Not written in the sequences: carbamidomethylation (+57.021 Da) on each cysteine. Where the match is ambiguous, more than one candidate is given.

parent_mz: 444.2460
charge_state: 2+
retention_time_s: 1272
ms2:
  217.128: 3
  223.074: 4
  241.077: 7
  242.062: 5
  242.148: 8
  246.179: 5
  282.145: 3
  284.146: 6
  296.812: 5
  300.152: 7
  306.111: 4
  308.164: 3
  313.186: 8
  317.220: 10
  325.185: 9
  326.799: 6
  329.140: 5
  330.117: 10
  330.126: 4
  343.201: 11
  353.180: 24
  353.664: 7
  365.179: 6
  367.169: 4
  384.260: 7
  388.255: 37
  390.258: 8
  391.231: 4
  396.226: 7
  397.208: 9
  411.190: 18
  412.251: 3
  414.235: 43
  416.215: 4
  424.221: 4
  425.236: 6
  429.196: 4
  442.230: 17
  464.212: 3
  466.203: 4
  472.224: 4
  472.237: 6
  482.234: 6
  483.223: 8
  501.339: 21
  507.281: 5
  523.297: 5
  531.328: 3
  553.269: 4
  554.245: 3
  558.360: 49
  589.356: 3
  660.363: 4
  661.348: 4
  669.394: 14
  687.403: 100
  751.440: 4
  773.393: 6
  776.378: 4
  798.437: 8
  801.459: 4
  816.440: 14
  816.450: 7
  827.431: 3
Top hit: AEEGLAAVK (0.99)
Molecular formula: C38H66N10O14 | Precursor mass error: +1.6 ppm | Intensity explained: 44% | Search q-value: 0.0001 | Source protein: Alanine--tRNA ligase (alaS, Q9A5C1) | Location: 867-875 | Measured neutral mass: 886.477 Da | Stretches of unproven order: V8-K9
Ions assigned: 242.148 [GLA internal], 246.179 [y2], 313.186 [GLAA internal], 317.220 [y3], 330.126 [b3], 388.255 [y4], 429.196 [EEGL internal], 501.339 [y5], 553.269 [b6-18], 558.360 [y6], 669.394 [y7-18], 687.403 [y7], 798.437 [y8-18], 816.450 [y8]

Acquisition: The specimen is from Caulobacter vibrioides NA1000. Sample details: strain: NA1000; material: whole cells. The digest was prepared with trypsin. The mass spectrometer was timsTOF Pro.